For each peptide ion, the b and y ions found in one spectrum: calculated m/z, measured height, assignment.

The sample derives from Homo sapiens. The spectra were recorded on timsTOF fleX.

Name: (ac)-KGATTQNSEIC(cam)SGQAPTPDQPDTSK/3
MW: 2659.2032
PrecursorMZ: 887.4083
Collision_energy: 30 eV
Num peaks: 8
228.134 20 b2+
501.267 12 b5+
887.407 52 b17++
887.411 100 y8+
959.428 22 y18++
959.443 16 b9+
1080.479 27 y20++
1217.045 15 y23++

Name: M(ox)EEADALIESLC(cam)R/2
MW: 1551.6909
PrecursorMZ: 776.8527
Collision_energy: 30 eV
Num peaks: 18
277.085 31 b2+
335.150 100 y2+
406.128 46 b3+
477.165 30 b4+
535.266 47 y4+
592.192 37 b5+
663.229 42 b6+
664.308 60 y5+
776.313 38 b7+
777.392 62 y6+
889.397 55 b8+
890.476 36 y7+
961.514 16 y8+
1018.440 41 b9+
1076.541 35 y9+
1147.578 16 y10+
1218.556 59 b11+
1276.620 52 y11+

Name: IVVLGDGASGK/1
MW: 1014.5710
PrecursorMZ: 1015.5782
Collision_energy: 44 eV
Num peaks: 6
362.203 68 y4+
419.225 52 y5+
534.252 87 y6+
591.273 100 y7+
654.382 82 b7+
803.426 79 y9+

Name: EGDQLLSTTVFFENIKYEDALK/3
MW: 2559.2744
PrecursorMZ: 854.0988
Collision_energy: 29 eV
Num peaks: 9
543.241 54 b5+
656.325 57 b6+
685.354 96 y11++
808.422 75 y13++
844.405 56 b8+
952.986 100 y16++
1009.528 62 y17++
1066.070 39 y18++
1187.612 16 y20++

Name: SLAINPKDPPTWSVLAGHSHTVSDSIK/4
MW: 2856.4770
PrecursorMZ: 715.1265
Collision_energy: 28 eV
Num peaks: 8
619.810 83 y12++
725.886 100 y14++
769.402 84 y15++
839.462 25 b8+
886.463 80 y8+
912.966 68 y17++
973.495 49 y9+
1167.575 84 y11+

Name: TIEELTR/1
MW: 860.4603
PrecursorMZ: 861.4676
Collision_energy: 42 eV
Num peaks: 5
344.182 100 b3+
389.251 72 y3+
473.224 57 b4+
586.308 30 b5+
687.356 83 b6+

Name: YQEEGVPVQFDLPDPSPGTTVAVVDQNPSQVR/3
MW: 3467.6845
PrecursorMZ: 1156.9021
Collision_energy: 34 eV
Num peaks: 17
586.331 13 y5+
656.354 100 y12++
700.374 27 y6+
706.304 35 b6+
706.878 44 y13++
834.439 34 y16++
902.425 35 b8+
926.482 45 y18++
983.995 61 y19++
1030.484 12 b9+
1042.528 22 y9+
1177.552 31 b10+
1212.633 30 y11+
1220.111 20 y23++
1284.141 47 y24++
1292.579 48 b11+
1382.201 26 y26++

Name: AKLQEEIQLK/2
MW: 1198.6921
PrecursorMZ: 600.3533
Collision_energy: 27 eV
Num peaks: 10
388.255 49 y3+
501.340 9 y4+
570.325 34 b5+
630.382 72 y5+
699.367 32 b6+
759.425 26 y6+
887.483 100 y7+
940.510 29 b8+
1000.567 48 y8+
1053.594 21 b9+

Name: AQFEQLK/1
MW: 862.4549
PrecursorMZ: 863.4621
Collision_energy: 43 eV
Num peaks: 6
476.214 100 b4+
517.298 16 y4+
604.273 41 b5+
664.366 33 y5+
717.357 50 b6+
792.425 24 y6+

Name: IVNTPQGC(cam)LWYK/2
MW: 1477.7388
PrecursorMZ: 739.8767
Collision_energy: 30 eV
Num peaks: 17
213.160 46 b2+
310.176 25 y2+
327.203 33 b3+
428.250 20 b4+
496.255 27 y3+
525.303 27 b5+
609.340 14 y4+
653.362 21 b6+
769.370 16 y5+
826.392 28 y6+
870.414 8 b8+
983.498 18 b9+
1051.503 100 y8+
1152.551 28 y9+
1169.577 8 b10+
1266.594 18 y10+
1365.662 19 y11+